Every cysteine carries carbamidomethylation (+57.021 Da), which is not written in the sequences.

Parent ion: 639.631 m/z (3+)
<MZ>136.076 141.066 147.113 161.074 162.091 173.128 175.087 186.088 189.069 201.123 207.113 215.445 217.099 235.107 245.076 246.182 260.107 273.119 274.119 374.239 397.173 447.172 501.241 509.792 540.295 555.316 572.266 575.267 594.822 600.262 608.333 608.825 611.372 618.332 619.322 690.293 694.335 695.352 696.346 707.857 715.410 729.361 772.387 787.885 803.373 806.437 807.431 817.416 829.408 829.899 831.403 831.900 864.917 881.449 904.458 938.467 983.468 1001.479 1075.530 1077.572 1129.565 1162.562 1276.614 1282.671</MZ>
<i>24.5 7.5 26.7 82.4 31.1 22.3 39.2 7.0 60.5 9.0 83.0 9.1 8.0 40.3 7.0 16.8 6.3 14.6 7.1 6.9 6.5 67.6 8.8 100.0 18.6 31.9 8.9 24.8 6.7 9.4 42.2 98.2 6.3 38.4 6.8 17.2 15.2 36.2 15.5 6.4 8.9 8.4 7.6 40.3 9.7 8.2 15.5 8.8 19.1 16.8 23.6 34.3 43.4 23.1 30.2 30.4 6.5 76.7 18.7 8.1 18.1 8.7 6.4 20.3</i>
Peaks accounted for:
- 161.074: a2
- 189.069: b2
- 245.076: y2-H2O
- 260.107: b3
- 447.172: y4
- 501.241: y9^2+
- 555.316: PTIDK internal
- 575.267: y5
- 690.293: y6
- 707.857: y13^2+
- 803.373: y7
- 864.917: y16^2+
- 983.468: y9-H2O
- 1001.479: y9
- 1129.565: y10
Best candidate: GMADQDGLKPTIDKPSED, very high, 99%
Molecular formula: C79H129N21O32S
Monoisotopic mass: 1915.8833 Da
Matched intensity: 30%
Bond coverage: 9 of 17
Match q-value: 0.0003
From protein: Inter-alpha-trypsin inhibitor heavy chain H1 (ITIH1, P19827)
Observed mass: 1915.871 Da
Termini: one end was not made by the enzyme
Stretches of unproven order: G1-M2, D4-Q5, D6-L8, P10-T11, P15-D18

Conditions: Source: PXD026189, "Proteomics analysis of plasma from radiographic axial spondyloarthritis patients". Taxonomy: Homo sapiens. Sample details: material: depleted plasma; treatment: adalimumab; clinical group: axial spondyloarthritis, non-responder. Proteolysis was carried out with trypsin. Note that the instrument was Q Exactive HF.